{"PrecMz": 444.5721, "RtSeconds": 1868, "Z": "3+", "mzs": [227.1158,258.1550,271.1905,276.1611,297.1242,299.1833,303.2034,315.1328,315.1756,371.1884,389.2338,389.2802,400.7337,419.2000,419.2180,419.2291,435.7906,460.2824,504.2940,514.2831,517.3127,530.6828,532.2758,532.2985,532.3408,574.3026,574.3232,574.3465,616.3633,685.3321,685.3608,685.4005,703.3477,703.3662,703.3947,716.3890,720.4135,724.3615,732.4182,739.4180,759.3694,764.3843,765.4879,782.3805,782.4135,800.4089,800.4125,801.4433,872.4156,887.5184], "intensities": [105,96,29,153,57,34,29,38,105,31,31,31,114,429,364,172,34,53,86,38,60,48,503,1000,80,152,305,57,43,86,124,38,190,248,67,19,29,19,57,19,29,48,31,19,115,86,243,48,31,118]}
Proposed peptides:
* RFDLPEGGAIEK [0.99]
Bonds covered: 8 of 11
Precursor neutral mass: 1330.694 Da
Order taken from the database: R1-D3, E11-K12
Explained peaks: b4 = 532.2985 | b3 = 419.2000 | y6 = 574.3232 | y7 = 703.3662 | y8 = 800.4125 | y2 = 276.1611 | y7-H2O = 685.3608 | y8-H2O = 782.4135 | b5^2+ = 315.1756 | y2-H2O = 258.1550 | a4 = 504.2940 | y5 = 517.3127 | y4 = 460.2824 | int(EGGA) = 315.1328 | b4-H2O = 514.2831 | b8 = 872.4156 | b6-NH3^2+ = 371.1884 | y3 = 389.2338

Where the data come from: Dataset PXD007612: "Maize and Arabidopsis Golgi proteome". The study's record names Arabidopsis thaliana and Zea mays. Sucrose-gradient flotation centrifugation of membranes, optional free-flow electrophoresis fractionation, acetone precipitation, overnight trypsin digestion; nanoLC on C18 ChromXP trap and analytical columns (120 min) coupled to a TripleTOF 5600 plus. Protease for the digest: trypsin. Instrument: TripleTOF 5600.